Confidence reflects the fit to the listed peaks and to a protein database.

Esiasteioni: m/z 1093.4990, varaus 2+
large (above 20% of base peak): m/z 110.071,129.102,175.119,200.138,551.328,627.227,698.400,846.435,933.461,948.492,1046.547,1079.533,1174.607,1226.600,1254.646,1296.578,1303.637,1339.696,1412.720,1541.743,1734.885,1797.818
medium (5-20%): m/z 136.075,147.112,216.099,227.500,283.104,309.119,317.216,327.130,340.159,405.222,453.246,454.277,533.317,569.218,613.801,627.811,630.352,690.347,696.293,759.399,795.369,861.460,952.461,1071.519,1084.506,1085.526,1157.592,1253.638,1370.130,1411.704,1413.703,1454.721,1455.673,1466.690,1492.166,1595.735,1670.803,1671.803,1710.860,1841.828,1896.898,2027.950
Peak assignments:
  147.112 y1 +K
  317.216 y3 +GL
  454.277 y4 +H
  551.328 y5 +P
  698.400 y6 +F
  861.460 y7 +Y
  948.492 y8 +S
  1079.533 y9 +M
  1226.600 y10 +F
  613.801 y10++
  1339.696 y11 +L
  1454.721 y12 +D
  1541.743 y13 +S
  1670.803 y14 +E
  1841.828 y16 +GN
  129.102 y1-H2O
  327.130 b3-H2O
  627.227 b6-H2O
  1084.506 prec-H2O++
  405.222 int. PHGL
  110.071 immonium H
  136.075 immonium Y
  1671.803 y14 M+1
Assignment: ESQGNESDLFMSYFPHGLK - confident
PTMs: none; Formula: C97H140N24O32S; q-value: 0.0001; From protein: Macrophage-capping protein (CAPG, Q865V6); Position in protein: 97-115; Measured neutral mass: 2184.983 Da

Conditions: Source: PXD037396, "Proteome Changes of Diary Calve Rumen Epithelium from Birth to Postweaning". The sample originates from Bos taurus. Sample details: strain: Holstein; material: rumen epithelium. Proteins were proteolysed with trypsin. Acquired on Q Exactive HF with HCD.